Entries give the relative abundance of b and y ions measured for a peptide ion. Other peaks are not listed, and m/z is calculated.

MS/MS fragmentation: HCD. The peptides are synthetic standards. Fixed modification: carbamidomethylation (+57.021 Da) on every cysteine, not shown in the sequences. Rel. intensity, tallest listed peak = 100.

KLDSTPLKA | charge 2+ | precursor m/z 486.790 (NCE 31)
  218.150[100.0] (y2+)
  242.186[19.2] (b2+)
  331.234[7.7] (y3+)
  357.213[15.4] (b3+)
  428.287[53.8] (y4+)
  529.334[3.8] (y5+)
  545.293[53.8] (b5+)
  616.366[23.1] (y6+)
  642.346[11.5] (b6+)
  731.393[65.4] (y7+)
  755.430[96.2] (b7+)
  844.477[50.0] (y8+)

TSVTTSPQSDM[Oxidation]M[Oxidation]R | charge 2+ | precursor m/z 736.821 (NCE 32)
  175.119[2.0] (y1+)
  189.087[21.0] (b2+)
  288.155[15.0] (b3+)
  322.154[1.0] (y2+)
  389.203[17.0] (b4+)
  448.684[38.0] (y7++)
  469.190[10.0] (y3+)
  490.251[1.0] (b5+)
  492.200[10.0] (y8++)
  542.724[1.0] (y9++)
  577.283[2.0] (b6+)
  584.217[4.0] (y4+)
  593.247[3.0] (y10++)
  671.249[13.0] (y5+)
  799.307[7.0] (y6+)
  896.360[100.0] (y7+)
  983.392[42.0] (y8+)
  1084.440[30.0] (y9+)
  1185.487[27.0] (y10+)
  1284.556[2.0] (y11+)

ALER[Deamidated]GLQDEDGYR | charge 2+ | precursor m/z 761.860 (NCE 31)
  175.119[8.0] (y1+)
  185.128[46.0] (b2+)
  314.171[16.0] (b3+)
  338.182[3.0] (y2+)
  395.204[30.0] (y3+)
  441.683[3.0] (y7++)
  471.256[2.0] (b4+)
  498.225[2.0] (y8++)
  510.231[11.0] (y4+)
  526.736[1.0] (y9++)
  528.278[2.0] (b5+)
  605.278[3.0] (y10++)
  639.273[19.0] (y5+)
  754.300[37.0] (y6+)
  882.359[43.0] (y7+)
  995.443[18.0] (y8+)
  1052.464[100.0] (y9+)
  1209.549[5.0] (y10+)
  1338.592[2.0] (y11+)

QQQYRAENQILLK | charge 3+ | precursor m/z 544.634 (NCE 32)
  147.113[85.0] (y1+)
  257.124[15.0] (b2+)
  260.197[65.0] (y2+)
  373.281[42.5] (y3+)
  486.365[25.0] (y4+)
  509.739[15.0] (b8++)
  542.827[55.0] (y9++)
  573.768[20.0] (b9++)
  614.424[10.0] (y5+)
  624.359[100.0] (y10++)
  630.310[5.0] (b10++)
  688.388[100.0] (y11++)
  728.466[25.0] (y6+)
  743.394[5.0] (b12++)
  752.418[22.5] (y12++)
  857.509[7.5] (y7+)
  928.546[10.0] (y8+)